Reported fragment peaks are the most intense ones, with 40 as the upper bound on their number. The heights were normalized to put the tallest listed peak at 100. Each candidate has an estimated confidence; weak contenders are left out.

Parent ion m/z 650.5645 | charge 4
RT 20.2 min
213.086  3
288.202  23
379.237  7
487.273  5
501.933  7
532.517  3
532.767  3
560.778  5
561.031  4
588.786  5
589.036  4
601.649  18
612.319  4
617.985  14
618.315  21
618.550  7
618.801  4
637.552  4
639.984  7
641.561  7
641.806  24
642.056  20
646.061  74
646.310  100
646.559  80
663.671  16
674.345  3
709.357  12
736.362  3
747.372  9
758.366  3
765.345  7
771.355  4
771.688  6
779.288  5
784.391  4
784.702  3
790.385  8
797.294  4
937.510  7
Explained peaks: y2 = 288.202, y6++ = 379.237, y8++ = 487.273, y12++ = 674.345, y13+++ = 501.933, y16+++ = 601.649, y18+++ = 663.671, y19+++ = 709.357, y20+++ = 747.372, y20++++ = 560.778, y21+++ = 790.385, b21+++ = 771.355, b2-H2O = 213.086, b7-H2O = 779.288, parent-H2O++++ = 646.061, parent-NH3++++ = 646.310, y20++++ M+1 = 561.031, parent-NH3++++ M+1 = 646.559, b21+++ M+1 = 771.688
Likeliest peptide: ETENHADLADRASSETDRALELR
P(correct): 0.99
Elemental formula: C104H171N35O43
Mass error: +0.7 ppm
Matched intensity: 71%
Protein match: RNA polymerase-binding transcription factor DksA (dksA, B8H0C0)
Species: Caulobacter vibrioides
Measured neutral mass: 2598.229 Da

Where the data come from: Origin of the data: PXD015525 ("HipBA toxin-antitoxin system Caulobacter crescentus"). Sample: Caulobacter vibrioides NA1000. The sample: strain: NA1000; material: cells; genotype: wild type; time: exponential phase; medium: PYE; extract: SCX fraction, IMAC phosphopeptide enrichment. Proteins were digested with trypsin. These are HCD spectra acquired on Q Exactive.